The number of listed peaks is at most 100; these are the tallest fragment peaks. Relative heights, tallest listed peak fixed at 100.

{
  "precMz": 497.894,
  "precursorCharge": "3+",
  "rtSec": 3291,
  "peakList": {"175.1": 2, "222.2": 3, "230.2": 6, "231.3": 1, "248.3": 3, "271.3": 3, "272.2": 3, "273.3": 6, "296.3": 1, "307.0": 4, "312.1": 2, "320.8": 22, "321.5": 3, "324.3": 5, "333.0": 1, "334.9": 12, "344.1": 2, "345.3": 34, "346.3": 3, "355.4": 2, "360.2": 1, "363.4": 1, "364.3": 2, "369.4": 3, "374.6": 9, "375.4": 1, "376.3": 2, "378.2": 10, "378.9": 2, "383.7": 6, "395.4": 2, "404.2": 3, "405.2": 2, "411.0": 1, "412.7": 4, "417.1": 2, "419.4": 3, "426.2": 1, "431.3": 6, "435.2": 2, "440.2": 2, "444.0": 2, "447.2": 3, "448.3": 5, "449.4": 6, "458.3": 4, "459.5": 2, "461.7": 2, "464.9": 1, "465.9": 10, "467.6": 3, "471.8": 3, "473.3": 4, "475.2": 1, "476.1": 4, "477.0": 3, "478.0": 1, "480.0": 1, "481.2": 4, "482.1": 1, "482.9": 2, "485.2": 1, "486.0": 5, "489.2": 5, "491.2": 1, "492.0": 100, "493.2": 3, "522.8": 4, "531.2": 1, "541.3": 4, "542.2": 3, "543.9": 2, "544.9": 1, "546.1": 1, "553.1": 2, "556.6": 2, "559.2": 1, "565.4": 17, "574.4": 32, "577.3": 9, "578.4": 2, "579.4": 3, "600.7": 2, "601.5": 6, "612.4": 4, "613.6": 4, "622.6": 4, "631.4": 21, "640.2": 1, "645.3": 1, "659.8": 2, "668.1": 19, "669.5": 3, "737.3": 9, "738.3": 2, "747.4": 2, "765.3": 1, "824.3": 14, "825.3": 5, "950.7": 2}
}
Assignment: [TMT6plex]-DWHSC[Carbamidomethyl]EIC[Carbamidomethyl]R
Match confidence: 99%
Close rivals: n/a
Chemical formula: C59[13C]4H95N18[15N]O19S2; Calculated monoisotopic mass: 1490.6598 Da; Species: Paratrimastix pyriformis; Measured neutral mass: 1490.660 Da
Fragment assignments: p-18^3 at 492.0; b1 at 345.3; y8^2 at 574.4; y8-18^2 at 565.4; y6 at 824.3; b3^2 at 334.9; b4^2 at 378.2; y5 at 737.3; y4 at 577.3; y3 at 448.3; y6 isotope at 825.3; b6^2 at 522.8; y7^2 at 481.2; b5^2 at 458.3; y6^2 at 412.7; b7^2 at 579.4; y5 isotope at 738.3; y4 isotope at 578.4

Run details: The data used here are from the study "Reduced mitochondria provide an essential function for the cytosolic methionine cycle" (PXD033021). Organism(s): Paratrimastix pyriformis. Experimental condition: material: cells; tmt channels: differential centrifugation subcellular fractions (LOPIT). The sample was digested using trypsin. These are CID spectra acquired on Orbitrap Fusion. MS2 resolution: low (0.5 m/z tolerance).